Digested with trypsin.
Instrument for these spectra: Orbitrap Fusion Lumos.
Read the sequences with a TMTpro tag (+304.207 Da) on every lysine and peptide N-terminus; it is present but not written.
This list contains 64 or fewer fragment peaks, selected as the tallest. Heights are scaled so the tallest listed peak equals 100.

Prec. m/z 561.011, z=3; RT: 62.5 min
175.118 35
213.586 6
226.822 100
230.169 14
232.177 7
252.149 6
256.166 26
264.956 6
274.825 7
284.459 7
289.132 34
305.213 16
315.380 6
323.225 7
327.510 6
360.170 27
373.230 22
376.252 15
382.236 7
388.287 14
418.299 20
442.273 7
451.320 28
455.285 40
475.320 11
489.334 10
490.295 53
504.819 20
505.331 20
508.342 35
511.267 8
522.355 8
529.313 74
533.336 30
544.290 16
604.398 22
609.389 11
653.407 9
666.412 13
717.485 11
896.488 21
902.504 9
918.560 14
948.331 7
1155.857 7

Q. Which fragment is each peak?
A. 305.213: cleaved tag, 373.230: y5-H2O++, 382.236: y5++, 418.299: b1, 451.320: y1, 505.331: b2, 508.342: y2, 604.398: b3, 609.389: y3, 666.412: y4, 717.485: b4, 918.560: b7

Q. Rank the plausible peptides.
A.
- ISVISGGPGTGK - firm

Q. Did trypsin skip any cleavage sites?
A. No, none.

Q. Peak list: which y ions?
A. y1, y2, y3, y4 and y5.

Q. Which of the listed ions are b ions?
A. b1, b2, b3, b4 and b7.